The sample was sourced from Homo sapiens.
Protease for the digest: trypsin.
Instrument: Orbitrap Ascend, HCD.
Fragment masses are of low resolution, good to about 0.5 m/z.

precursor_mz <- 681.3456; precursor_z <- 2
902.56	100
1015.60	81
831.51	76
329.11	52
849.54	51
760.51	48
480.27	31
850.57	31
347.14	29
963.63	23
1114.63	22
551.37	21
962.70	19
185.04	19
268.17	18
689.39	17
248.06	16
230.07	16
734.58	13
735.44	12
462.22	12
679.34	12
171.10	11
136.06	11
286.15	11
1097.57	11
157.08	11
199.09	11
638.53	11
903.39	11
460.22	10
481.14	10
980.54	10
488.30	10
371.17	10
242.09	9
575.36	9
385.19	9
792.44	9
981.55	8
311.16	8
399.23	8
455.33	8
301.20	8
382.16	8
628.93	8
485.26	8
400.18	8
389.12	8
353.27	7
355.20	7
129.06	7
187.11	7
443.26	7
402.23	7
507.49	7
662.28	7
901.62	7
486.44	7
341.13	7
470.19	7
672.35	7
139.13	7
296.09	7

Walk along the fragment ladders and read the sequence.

The precursor at m/z 681.3456, charge 2+, has a neutral mass of 1360.677 Da.

Stepping through the y ions from the C-terminus, beginning from water plus a proton (19.018):
y? 185.04: +166.02 = an open gap
y? 242.09: +57.05 = G
y? 389.12: +147.03 = F
y? 488.30: +99.18 = V
y? 575.36: +87.06 = S
y? 689.39: +114.03 = N
y? 760.51: +71.12 = A
y? 831.51: +71.00 = A
y? 902.56: +71.05 = A
y? 1015.60: +113.04 = L/I
y? 1114.63: +99.03 = V
End of the y ladder to MH+: 247.05 = a gap that could be C(+57.02) + S

Take a proton (1.007) as the start and read the b series from the N-terminus:
b2 248.06: +247.05 = a gap that could be C(+57.02) + S
b3 347.14: +99.08 = V
b4 460.22: +113.08 = L/I

Result: [247.05 Da]VLAAANSVFG[166.02 Da], incomplete where a mass is shown. I and L are not distinguished.

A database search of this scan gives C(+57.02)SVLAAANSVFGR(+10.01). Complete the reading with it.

C(+57.02)S weighs 247.063, for the gap of 247.05.
R(+10.01) weighs 166.109, for the gap of 166.02.
Whole peptide: calculated 1360.680 Da, measured 1360.677.

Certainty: 0.99
Fragment ions:
* 902.56 = y9
* 1015.60 = y10
* 831.51 = y8
* 329.11 = b3-H2O
* 760.51 = y7
* 347.14 = b3
* 1114.63 = y11
* 185.04 = y1
* 689.39 = y6
* 248.06 = b2
* 230.07 = b2-H2O
* 903.39 = y9 iso1
* 460.22 = b4
* 488.30 = y4
* 371.17 = y3-H2O
* 242.09 = y2
* 575.36 = y5
* 389.12 = y3